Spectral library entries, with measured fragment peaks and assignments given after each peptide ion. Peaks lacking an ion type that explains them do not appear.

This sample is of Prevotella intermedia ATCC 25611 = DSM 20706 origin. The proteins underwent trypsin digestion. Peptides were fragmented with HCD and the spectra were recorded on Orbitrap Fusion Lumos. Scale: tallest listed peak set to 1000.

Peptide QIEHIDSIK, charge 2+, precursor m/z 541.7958
84.081	103 immonium K-NH3
86.096	424 immonium L/I
101.071	55 a1
102.055	62 immonium E
110.071	89 immonium H
129.102	278 y1-H2O
130.086	266 y1-NH3
147.113	493 y1
214.155	345 a2
224.139	76 b2-H2O
225.124	125 b2-NH3
242.150	473 b2
260.197	76 y2
347.229	210 y3
353.182	77 b3-H2O
356.703	121 y6++
359.680	36 b6-H2O++
403.196	95 b7-H2O++
412.219	65 y7-H2O++
421.224	48 y7++
462.256	188 y4
477.767	38 y8++
490.241	64 b4-H2O
491.225	158 b4-NH3
495.220	48 EHID internal
532.790	788 prec-H2O++
533.285	1000 prec-NH3++
575.339	194 y5
604.309	67 b5-NH3
712.392	244 y6
718.352	88 b6-H2O
719.337	175 b6-NH3
805.384	79 b7-H2O
806.370	151 b7-NH3
823.425	61 y7-H2O
841.440	318 y7
918.466	47 b8-H2O
Probability correct: 99%